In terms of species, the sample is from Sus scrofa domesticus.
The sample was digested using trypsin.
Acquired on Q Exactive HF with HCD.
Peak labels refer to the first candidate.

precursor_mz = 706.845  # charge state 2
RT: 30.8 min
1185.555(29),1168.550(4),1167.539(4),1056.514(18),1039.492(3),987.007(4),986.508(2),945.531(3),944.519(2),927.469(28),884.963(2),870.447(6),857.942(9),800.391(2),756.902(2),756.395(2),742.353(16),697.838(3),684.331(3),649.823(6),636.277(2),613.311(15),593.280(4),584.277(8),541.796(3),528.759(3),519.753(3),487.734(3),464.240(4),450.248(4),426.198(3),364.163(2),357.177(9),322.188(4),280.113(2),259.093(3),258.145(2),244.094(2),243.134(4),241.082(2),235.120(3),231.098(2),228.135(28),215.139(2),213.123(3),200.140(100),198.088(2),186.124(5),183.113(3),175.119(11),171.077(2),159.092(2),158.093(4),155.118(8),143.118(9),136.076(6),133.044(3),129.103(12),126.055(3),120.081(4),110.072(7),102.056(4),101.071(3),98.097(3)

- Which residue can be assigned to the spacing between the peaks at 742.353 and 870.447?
  That is a gap of 128.094, so it matches lysine (K) (residue mass 128.095).

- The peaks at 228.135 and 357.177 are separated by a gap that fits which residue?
  Measured gap 129.042 versus residue mass 129.043: a match to glutamate (E).

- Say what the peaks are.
  a2 = 200.140 | y9 = 1185.555 | b2 = 228.135 | y7 = 927.469 | y8 = 1056.514 | y5 = 742.353 | y4 = 613.311 | y1 = 175.119 | b3 = 357.177 | y9-H2O(2+) = 584.277 | Y immonium = 136.076 | y6 = 870.447 | y10(2+) = 649.823 | int GK = 186.124 | y2 = 322.188 | y9(2+) = 593.280 | E immonium = 102.056 | y9-H2O iso1 = 1168.550 | y1-NH3 = 158.093 | y3 = 450.248 | y9-H2O = 1167.539 | y7(2+) = 464.240 | int LE = 243.134 | F immonium = 120.081 | y8-H2O(2+) = 519.753 | Q immonium = 101.071 | precursor-H2O(2+) = 697.838 | y8(2+) = 528.759 | y8-NH3 = 1039.492 | int EE = 259.093 | int EE-H2O = 241.082 | int KE = 258.145 | int LE-CO = 215.139 | int EE-CO = 231.098

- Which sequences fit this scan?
  (+57.02)-GLEEGKEYQFR 85%; alternatively something unlisted 15%

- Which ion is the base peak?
  Peak at m/z 200.140, assigned a2: the first 2 residues (GL), charge 1+, minus CO.